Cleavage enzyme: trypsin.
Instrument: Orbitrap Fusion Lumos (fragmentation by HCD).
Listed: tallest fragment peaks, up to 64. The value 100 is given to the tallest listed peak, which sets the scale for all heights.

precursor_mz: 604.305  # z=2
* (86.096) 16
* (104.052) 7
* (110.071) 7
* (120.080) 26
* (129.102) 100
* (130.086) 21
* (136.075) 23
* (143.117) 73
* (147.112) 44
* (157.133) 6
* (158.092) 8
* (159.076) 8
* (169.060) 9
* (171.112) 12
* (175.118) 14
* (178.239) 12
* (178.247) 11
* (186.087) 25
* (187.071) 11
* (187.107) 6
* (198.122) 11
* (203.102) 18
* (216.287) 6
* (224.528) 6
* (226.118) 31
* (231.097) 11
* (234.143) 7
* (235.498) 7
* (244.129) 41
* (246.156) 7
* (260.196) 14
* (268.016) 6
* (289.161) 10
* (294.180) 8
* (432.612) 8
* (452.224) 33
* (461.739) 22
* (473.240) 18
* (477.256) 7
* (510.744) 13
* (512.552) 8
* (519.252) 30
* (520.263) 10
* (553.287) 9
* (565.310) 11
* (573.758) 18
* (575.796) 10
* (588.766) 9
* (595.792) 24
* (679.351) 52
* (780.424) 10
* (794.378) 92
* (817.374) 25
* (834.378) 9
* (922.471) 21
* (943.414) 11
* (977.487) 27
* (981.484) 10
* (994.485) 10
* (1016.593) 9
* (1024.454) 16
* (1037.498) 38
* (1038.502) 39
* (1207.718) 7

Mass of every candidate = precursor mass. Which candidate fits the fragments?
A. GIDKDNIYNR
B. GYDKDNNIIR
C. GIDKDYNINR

Choose A, GIDKDNIYNR. Tally of matched b and y ions: 12 for A, 2 for B and 10 for C.

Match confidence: confident
Ions assigned:
86.096,imm(L/I)
136.075,imm(Y)
143.117,a2
158.092,y1-NH3
171.112,b2
175.118,y1
244.129,int DK
289.161,y2
452.224,y3
461.739,y7^2
510.744,y8-NH3^2
519.252,y8^2
565.310,y4
575.796,y9^2
595.792,parent-NH3^2
679.351,y5
794.378,y6
922.471,y7
1037.498,y8
1038.502,y8+i